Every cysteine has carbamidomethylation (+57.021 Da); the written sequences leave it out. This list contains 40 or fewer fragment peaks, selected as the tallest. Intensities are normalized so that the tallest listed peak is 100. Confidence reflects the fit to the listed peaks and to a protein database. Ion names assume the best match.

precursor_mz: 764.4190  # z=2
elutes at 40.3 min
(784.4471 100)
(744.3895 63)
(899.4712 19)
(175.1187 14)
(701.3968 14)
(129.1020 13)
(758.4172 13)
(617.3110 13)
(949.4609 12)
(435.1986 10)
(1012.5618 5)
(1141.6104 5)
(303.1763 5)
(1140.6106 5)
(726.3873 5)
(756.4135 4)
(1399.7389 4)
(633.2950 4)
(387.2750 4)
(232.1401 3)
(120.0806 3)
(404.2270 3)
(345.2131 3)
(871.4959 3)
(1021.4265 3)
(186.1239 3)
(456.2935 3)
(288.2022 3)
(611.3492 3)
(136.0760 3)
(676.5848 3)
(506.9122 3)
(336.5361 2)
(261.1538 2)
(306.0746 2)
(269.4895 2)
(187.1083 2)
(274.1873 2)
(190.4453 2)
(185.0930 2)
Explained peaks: 175.1187 [y1 +R], 288.2022 [y2 +I], 387.2750 [y3 +V], 784.4471 [y6 +PNW], 899.4712 [y7 +D], 1012.5618 [y8 +I], 1140.6106 [y9 +Q], 1399.7389 [y12 +GTT], 186.1239 [b2 +KG], 744.3895 [b7], 611.3492 [b6-H2O], 726.3873 [b7-H2O], 1141.6104 [y9 M+1]
Peptide call: KGTTQIDPNWVIR
Match confidence: 99%
Other possibilities: none found
PTMs: none
Calculated mass: 1526.8205 Da
Backbone bonds with an ion: 9 of 12
Protein match: Thrombospondin-2 (THBS2, P35442)
Organism: Homo sapiens
Neutral mass: 1526.823 Da
Order not fixed by the main ion series: P8-W10

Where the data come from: Source species: Homo sapiens. For these spectra the fragmentation method was HCD.